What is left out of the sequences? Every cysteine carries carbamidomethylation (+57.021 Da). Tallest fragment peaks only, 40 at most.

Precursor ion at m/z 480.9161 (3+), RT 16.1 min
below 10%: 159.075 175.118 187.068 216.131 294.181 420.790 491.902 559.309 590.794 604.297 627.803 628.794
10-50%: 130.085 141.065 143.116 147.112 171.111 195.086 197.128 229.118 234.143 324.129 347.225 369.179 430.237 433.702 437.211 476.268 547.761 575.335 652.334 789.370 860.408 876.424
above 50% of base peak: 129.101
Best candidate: HGEIKGDEVELSK - almost certain
PTMs: none; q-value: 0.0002; Order not fixed by the main ion series: G6-D7
Assigned peaks:
m/z 129.101: y1-18
m/z 130.085: y1-17
m/z 147.112: y1
m/z 195.086: b2
m/z 216.131: y2-18
m/z 229.118: EV internal
m/z 234.143: y2
m/z 324.129: b3
m/z 347.225: y3
m/z 369.179: b7^2
m/z 433.702: b8^2
m/z 437.211: b4
m/z 476.268: y4
m/z 547.761: b10^2
m/z 559.309: y10^2
m/z 575.335: y5
m/z 604.297: b11^2
m/z 652.334: y12^2
m/z 876.424: y8

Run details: Peptides were produced with trypsin as the protease. MS2 spectra: HCD, acquired on Orbitrap Exploris 480.